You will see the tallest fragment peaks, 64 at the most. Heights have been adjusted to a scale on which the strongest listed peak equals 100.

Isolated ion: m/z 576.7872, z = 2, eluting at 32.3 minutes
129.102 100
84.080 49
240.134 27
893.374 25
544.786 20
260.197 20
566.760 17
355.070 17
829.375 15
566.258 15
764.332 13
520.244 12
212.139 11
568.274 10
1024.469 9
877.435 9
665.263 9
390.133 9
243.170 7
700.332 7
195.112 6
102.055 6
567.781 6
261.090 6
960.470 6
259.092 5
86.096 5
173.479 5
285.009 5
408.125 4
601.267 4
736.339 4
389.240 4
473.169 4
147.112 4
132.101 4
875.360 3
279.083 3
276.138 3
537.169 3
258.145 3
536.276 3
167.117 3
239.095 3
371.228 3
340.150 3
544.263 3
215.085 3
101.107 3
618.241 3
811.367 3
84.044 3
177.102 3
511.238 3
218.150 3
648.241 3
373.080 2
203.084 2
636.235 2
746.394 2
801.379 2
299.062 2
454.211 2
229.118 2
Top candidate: KM[+15.9949]MEEVEKL 0.98
Mods: oxidation on M2 | Formula: C48H85N11O17S2 | Precursor error: +2.8 ppm | Share of listed intensity explained: 51% | Bonds covered: 7 of 8 | Order not shown by the fragments: none
Fragment ions:
129.102 100 = ?
84.080 49 = imm K-NH3
240.134 27 = ?
893.374 25 = b7
544.786 20 = p-CH4SO(2+)
260.197 20 = y2
566.760 17 = ?
355.070 17 = ?
829.375 15 = b7-CH4SO
566.258 15 = ?
764.332 13 = b6
520.244 12 = ?
212.139 11 = b2-CH4SO
568.274 10 = p-NH3(2+)
1024.469 9 = y8
877.435 9 = y7
665.263 9 = b5
390.133 9 = int MEE
243.170 7 = y2-NH3
700.332 7 = b6-CH4SO
195.112 6 = ?
102.055 6 = imm E
567.781 6 = p-H2O(2+)
261.090 6 = ?
960.470 6 = y8-CH4SO
259.092 5 = ?
86.096 5 = imm L/I
173.479 5 = ?
285.009 5 = ?
408.125 4 = int M[+15.9949]ME
601.267 4 = b5-CH4SO
736.339 4 = a6
389.240 4 = y3
473.169 4 = ?
147.112 4 = ?
132.101 4 = y1
875.360 3 = b7-H2O
279.083 3 = ?
276.138 3 = b2
537.169 3 = int M[+15.9949]MEE
258.145 3 = ?
536.276 3 = ?
167.117 3 = ?
239.095 3 = ?
371.228 3 = y3-H2O
340.150 3 = ?
544.263 3 = ?
215.085 3 = ?
101.107 3 = a1
618.241 3 = ?
811.367 3 = ?
84.044 3 = imm E-H2O
177.102 3 = ?
511.238 3 = b8(2+)
218.150 3 = ?
648.241 3 = b5-NH3
373.080 2 = ?
203.084 2 = ?
636.235 2 = ?
746.394 2 = y6
801.379 2 = ?
299.062 2 = ?
454.211 2 = ?
229.118 2 = ?

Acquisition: In terms of species, the sample is from Homo sapiens. Sample conditions: run type: fraction series; strain: SK-N-MC expressing HLA-A*02:01; material: cells; health: Ewing sarcoma; treatment: interferon gamma; dose: 100 IU/mL; time: 24 h; extract: HLA class I peptides (bb7.2 immunoprecipitation); fraction: 7. Digestion protocol: none (no protease). Recorded with HCD fragmentation (instrument: Orbitrap Fusion).